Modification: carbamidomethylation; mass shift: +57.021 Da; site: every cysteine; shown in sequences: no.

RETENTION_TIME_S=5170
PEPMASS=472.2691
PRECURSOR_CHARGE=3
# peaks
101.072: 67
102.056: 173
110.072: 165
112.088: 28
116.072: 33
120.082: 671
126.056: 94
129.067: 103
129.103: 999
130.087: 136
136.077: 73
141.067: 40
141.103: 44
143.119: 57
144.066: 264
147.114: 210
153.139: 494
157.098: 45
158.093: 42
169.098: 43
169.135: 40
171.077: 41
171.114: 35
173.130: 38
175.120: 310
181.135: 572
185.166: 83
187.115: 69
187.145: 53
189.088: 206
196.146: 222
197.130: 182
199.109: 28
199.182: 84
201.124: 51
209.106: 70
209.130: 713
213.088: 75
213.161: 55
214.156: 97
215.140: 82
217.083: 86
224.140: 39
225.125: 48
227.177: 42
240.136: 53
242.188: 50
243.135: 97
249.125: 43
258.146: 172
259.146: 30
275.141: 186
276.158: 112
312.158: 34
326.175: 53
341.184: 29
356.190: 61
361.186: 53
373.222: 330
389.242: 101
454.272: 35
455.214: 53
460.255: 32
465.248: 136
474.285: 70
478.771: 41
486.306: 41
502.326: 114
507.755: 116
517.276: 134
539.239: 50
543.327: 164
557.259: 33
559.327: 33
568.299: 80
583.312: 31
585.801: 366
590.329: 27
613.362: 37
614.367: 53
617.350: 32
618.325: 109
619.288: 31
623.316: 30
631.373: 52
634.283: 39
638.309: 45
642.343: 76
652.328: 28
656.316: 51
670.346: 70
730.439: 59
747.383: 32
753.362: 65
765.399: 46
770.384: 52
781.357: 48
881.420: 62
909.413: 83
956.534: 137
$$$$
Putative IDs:
- DTLKPDLELIEK as its M+1 isotope, probability 90%
PTMs: none; Elemental formula: C63H108N14O22; Theoretical neutral mass: 1412.7763 Da; Share of listed intensity explained: 24%; Bond coverage: 8 of 11; Neutral mass: 1413.785 Da (M+1 peak)
Peak identities: 129.103 -> y1-H2O, 147.114 -> y1, 189.088 -> a2, 102.056 -> Imm-E, 258.146 -> y2-H2O, 956.534 -> y8, 130.087 -> y1-NH3, 502.326 -> y4, 276.158 -> y2, 389.242 -> y3, 217.083 -> b2, 670.346 -> b6, 614.367 -> y5-H2O 13C, 631.373 -> y5, 478.771 -> y8++, 613.362 -> y5-H2O, 312.158 -> b3-H2O, 652.328 -> b6-H2O

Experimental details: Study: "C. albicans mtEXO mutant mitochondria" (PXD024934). The sample was sourced from Candida albicans. The sample: material: isolated mitochondria; extract: FASP trypsin digest. Digest: trypsin. These are HCD spectra acquired on LTQ Orbitrap Elite.